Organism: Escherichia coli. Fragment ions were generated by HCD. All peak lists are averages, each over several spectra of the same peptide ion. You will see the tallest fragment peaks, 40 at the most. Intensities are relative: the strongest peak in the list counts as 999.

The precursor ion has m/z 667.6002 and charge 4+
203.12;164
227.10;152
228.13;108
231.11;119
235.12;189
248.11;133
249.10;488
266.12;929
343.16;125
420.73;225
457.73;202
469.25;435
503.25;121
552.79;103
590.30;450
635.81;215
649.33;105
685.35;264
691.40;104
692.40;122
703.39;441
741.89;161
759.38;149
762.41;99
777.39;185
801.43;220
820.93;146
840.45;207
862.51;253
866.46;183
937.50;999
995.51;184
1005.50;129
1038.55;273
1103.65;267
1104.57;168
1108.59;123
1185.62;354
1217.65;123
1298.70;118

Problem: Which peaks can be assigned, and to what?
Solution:
590.30 → y5
703.39 → y6
840.45 → y7
420.73 → y7^2
937.50 → y8
469.25 → y8^2
1038.55 → y9
1185.62 → y10
1298.70 → y11
820.93 → y15^2
801.43 → y22^3
266.12 → b2
777.39 → b7
457.73 → b8^2
635.81 → b12^2
685.35 → b13^2
741.89 → b14^2
248.11 → b2-18
249.10 → b2-17
759.38 → b7-18
227.10 → internal PE
235.12 → internal PH
343.16 → internal GADV
649.33 → internal PEIATH

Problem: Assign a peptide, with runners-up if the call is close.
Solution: HQPEIATHLGADVIFTPHLGNFPR (confidence 99%)

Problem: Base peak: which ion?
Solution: m/z 937.50 represents y8, namely the last 8 residues (PHLGNFPR), charge 1+.

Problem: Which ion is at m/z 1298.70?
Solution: It is y11 at m/z 1298.70: the last 11 residues (IFTPHLGNFPR), charge 1+.